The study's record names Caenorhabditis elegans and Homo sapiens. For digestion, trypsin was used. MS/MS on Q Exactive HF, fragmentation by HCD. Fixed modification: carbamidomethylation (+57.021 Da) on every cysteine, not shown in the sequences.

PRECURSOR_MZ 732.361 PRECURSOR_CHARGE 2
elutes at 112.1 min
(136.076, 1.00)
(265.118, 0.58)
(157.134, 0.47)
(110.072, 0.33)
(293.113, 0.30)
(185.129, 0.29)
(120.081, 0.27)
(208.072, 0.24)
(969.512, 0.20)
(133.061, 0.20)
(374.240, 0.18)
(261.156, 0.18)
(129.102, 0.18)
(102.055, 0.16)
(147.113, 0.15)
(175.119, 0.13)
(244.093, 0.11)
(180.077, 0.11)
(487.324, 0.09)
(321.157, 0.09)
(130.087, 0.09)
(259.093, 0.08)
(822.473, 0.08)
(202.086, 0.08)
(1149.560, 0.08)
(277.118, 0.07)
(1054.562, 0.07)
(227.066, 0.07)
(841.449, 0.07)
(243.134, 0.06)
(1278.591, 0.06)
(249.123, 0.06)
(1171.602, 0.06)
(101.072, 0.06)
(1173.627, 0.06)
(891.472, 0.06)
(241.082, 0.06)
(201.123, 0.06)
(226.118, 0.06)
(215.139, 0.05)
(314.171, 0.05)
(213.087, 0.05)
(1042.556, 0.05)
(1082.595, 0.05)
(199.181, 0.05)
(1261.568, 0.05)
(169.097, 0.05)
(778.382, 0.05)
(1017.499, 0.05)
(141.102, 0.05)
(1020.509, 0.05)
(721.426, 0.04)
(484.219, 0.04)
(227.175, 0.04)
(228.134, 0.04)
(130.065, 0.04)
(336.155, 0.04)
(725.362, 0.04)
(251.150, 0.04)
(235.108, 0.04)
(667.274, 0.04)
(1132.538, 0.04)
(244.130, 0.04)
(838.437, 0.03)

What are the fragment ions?
147.11 is y1 | 261.16 is y2 | 374.24 is y3 | 487.32 is y4 | 721.43 is y6 | 822.47 is y7 | 1042.56 is y9 | 1171.60 is y10 | 293.11 is b2 | 129.10 is y1-H2O | 130.09 is y1-NH3 | 244.13 is y2-NH3 | 265.12 is a2 | 199.18 is internal IL-CO | 227.18 is internal IL | 228.13 is internal LN | 235.11 is internal SF | 241.08 is internal EE-H2O | 259.09 is internal EE | 336.16 is internal TSF | 102.06 is immonium E | 120.08 is immonium F | 136.08 is immonium Y

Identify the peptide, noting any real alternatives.
YEEGYTSFILNK
Probability: 99%